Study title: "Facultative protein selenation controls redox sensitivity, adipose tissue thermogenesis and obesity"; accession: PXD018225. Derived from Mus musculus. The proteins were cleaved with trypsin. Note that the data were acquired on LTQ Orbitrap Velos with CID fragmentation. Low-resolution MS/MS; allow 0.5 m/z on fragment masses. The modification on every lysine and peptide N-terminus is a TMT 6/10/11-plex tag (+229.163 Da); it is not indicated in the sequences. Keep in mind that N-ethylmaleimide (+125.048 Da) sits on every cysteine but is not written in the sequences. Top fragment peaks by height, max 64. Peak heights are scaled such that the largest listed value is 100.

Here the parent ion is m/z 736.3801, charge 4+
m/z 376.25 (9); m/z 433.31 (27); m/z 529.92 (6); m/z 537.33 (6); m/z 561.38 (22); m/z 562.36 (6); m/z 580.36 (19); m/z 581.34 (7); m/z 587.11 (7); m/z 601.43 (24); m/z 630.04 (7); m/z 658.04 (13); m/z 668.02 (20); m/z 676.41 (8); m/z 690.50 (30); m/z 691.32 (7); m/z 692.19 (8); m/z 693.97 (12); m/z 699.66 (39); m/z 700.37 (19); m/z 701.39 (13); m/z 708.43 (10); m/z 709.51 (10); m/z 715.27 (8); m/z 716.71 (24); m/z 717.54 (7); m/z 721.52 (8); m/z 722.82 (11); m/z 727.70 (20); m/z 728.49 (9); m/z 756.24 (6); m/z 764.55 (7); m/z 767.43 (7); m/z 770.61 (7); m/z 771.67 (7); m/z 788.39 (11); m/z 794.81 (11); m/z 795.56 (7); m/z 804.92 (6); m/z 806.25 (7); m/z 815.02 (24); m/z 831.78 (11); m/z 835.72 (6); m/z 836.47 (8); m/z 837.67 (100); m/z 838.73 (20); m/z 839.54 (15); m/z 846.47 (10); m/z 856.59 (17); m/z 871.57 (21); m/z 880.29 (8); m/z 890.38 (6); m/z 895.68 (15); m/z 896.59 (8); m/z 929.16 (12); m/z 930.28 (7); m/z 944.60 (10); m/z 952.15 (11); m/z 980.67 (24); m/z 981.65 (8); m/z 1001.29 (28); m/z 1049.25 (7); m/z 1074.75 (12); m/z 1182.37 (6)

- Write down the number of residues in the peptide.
  The peptide is 21 residues long.

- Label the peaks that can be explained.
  {"376.25": "y1", "561.38": "y3", "676.41": "y4", "846.47": "y6", "764.55": "y12^2+", "815.02": "y13^2+", "871.57": "y14^2+", "929.16": "y15^2+", "721.52": "b4", "601.43": "b7^2+", "658.04": "b8^2+", "708.43": "b9^2+", "895.68": "b12^2+", "952.15": "b13^2+", "980.67": "b14^2+", "1049.25": "b15^2+", "699.66": "b15^3+", "856.59": "b20^3+ or y20^3+", "562.36": "y3 iso1"}

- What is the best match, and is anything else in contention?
  1. FMVNCHDLTFNILGHIGDNAK (good)

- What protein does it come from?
  Dedicator of cytokinesis protein 11 (Dock11, A2AF47), residues 367 to 387.

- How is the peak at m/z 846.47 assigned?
  You are looking at y6 at m/z 846.47, which corresponds to the last 6 residues (IGDNAK), charge 1+.